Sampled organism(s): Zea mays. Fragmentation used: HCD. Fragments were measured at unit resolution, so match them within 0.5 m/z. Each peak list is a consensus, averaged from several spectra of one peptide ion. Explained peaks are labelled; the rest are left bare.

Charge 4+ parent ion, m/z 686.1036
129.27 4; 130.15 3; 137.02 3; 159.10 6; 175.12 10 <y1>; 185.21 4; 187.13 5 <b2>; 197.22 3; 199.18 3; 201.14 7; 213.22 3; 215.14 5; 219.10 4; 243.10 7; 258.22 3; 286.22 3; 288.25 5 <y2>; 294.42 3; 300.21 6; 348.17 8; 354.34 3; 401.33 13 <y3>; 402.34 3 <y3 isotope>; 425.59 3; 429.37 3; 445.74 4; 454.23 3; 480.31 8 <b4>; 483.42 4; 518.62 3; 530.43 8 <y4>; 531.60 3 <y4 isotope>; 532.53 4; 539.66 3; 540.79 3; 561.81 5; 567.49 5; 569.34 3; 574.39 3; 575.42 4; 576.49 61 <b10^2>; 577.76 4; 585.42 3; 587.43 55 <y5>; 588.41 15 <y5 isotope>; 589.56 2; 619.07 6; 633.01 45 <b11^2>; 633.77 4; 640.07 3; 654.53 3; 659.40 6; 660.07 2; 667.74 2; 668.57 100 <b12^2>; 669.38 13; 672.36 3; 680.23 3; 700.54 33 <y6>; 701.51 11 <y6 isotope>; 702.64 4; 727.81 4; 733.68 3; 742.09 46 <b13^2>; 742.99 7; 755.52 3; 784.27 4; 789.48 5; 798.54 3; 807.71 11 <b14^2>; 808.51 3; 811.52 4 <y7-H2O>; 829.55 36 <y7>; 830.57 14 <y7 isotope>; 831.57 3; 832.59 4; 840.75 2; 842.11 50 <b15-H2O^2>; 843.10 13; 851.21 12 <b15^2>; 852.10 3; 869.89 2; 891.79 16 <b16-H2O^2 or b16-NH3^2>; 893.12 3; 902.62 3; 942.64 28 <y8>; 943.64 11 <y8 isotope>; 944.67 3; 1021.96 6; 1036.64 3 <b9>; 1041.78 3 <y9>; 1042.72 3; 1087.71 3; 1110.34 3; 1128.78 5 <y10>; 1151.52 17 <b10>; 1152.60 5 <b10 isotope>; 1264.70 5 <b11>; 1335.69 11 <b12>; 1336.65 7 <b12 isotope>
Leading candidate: SVHRPTNDEDIAFMSVIELGELIR
Conf.: very strong, 99%
PTMs: none; Calculated monoisotopic mass: 2740.3854 Da; Share of listed intensity explained: 71%; Residues the ladder does not order: S1-V2, H3-R4, P5-E9